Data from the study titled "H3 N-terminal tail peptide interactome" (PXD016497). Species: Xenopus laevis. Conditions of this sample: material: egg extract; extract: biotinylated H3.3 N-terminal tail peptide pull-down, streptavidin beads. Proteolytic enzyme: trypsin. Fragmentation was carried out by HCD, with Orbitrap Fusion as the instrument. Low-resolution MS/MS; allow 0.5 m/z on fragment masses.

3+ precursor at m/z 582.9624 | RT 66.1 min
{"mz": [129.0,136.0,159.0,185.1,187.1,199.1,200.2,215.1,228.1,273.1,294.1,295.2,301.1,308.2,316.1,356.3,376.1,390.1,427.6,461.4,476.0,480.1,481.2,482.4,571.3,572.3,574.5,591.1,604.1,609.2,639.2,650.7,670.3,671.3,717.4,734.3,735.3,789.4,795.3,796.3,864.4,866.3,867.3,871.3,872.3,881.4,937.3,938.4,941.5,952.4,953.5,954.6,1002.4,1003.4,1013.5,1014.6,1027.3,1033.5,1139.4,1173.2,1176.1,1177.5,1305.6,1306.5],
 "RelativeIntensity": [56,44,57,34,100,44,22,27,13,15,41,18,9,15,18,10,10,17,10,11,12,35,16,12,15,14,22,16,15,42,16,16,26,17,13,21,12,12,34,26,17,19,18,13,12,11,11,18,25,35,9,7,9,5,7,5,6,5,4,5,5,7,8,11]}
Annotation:
  294.1 y2
  480.1 y4
  609.2 y5
  795.3 y6
  866.3 y7
  1013.5 y8
  1305.6 y10
  717.4 y11^2+
  215.1 b2
  571.3 b5
  734.3 b6
  881.4 b7
  952.4 b8
  129.0 y1-H2O
  864.4 b7-NH3
  187.1 a2
  136.0 immonium Y
  159.0 immonium W
  735.3 b6 M+1
  953.5 b8 M+1
  1014.6 y8 M+1
Rank 1: TLVKEYFAWEGEFK
Estimated probability: 0.99
Calculated mass: 1745.8665 Da
Precursor neutral mass: 1745.865 Da
Order not shown by the fragments: T1-L2, G11-E12, F13-K14